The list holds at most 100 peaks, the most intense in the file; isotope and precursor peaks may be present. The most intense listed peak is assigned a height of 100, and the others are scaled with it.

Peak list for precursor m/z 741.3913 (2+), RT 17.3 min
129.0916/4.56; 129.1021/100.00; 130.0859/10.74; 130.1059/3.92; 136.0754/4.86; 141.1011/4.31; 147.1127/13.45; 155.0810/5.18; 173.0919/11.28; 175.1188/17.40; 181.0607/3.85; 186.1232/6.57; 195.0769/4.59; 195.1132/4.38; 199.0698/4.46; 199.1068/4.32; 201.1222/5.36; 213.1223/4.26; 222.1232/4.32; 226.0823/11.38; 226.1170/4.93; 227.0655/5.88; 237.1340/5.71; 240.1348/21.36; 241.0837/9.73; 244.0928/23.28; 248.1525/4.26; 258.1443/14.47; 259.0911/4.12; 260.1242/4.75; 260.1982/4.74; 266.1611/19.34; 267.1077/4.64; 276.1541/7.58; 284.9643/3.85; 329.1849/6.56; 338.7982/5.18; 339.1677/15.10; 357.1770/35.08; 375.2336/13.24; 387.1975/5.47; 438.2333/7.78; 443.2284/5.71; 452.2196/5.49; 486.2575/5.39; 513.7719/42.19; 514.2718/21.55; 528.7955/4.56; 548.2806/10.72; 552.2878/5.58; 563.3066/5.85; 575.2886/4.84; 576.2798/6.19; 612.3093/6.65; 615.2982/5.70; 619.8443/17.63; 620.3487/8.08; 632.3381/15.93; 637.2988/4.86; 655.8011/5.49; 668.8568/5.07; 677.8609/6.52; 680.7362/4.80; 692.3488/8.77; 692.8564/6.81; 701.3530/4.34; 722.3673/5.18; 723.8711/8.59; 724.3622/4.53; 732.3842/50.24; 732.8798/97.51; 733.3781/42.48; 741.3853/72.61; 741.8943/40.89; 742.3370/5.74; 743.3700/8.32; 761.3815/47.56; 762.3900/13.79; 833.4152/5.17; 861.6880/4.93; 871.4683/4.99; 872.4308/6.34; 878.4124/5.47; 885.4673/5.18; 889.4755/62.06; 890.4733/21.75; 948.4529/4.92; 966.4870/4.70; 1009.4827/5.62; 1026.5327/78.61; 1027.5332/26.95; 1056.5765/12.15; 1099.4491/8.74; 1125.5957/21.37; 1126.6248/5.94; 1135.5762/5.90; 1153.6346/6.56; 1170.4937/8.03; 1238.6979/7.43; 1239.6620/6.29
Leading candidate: QDLVHKEQELSR (0.99)
Modifications: none | Calculated mass: 1480.7634 Da | Precursor mass error: +3.1 ppm | Taxon: Mus musculus
Fragment annotation: y1 175.1188 | int LS 201.1222 | b2-H2O 226.0823 | b2-NH3 227.0655 | int VH 237.1340 | int KE-H2O 240.1348 | b2 244.0928 | int KE 258.1443 | int HK 266.1611 | a3 329.1849 | b3-H2O 339.1677 | b3 357.1770 | y3 375.2336 | b4-H2O 438.2333 | y4-H2O 486.2575 | y8²⁺ 513.7719 | y8²⁺+i 514.2718 | y9²⁺ 563.3066 | b5-H2O 575.2886 | b5-NH3 576.2798 | y5-NH3 615.2982 | y10²⁺ 619.8443 | y10²⁺+i 620.3487 | y5 632.3381 | y11-NH3²⁺ 668.8568 | p-H2O²⁺ 732.3842 | p-NH3²⁺ 732.8798 | p-NH3²⁺+i 733.3781 | p²⁺ 741.3853 | y6-H2O 743.3700 | y6 761.3815 | y6+i 762.3900 | b7-NH3 833.4152 | y7-H2O 871.4683 | y7-NH3 872.4308 | y7 889.4755 | y7+i 890.4733 | y8 1026.5327 | y8+i 1027.5332 | y9 1125.5957 | y10 1238.6979

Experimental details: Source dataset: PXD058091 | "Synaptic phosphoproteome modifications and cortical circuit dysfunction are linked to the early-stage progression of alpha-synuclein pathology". Taxonomy: Mus musculus. Sample details: strain: C57; material: sensorimotor cortex homogenate; treatment: alpha-synuclein preformed fibrils; time: 3 months post-injection; extract: phosphopeptide enrichment (PolyMAC). The peptides result from digestion with trypsin. Note that the data were acquired on Orbitrap Fusion Lumos with HCD fragmentation.